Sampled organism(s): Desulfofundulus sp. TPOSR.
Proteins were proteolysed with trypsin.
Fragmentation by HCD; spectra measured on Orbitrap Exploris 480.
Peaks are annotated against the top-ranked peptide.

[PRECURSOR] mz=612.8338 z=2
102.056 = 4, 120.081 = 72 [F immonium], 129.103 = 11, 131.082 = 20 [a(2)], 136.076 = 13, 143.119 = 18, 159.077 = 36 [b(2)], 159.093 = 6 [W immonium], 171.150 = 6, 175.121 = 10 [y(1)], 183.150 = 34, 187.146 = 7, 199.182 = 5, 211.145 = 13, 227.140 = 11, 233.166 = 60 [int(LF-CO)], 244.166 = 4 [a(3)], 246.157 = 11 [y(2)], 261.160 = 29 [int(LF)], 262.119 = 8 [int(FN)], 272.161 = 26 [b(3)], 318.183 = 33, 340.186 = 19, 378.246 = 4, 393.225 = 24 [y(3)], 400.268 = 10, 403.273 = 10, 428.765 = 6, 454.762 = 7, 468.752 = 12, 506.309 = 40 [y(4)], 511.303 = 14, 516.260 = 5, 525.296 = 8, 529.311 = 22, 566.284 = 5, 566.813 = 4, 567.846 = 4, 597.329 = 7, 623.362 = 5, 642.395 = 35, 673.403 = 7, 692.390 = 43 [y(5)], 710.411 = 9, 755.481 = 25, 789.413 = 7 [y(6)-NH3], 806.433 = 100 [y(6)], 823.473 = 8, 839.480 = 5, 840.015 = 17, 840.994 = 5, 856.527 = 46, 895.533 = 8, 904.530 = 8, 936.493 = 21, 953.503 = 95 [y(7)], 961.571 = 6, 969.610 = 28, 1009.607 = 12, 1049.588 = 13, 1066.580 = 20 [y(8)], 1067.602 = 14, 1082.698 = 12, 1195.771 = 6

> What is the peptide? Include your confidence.
#1 SALFNWLFAR, confident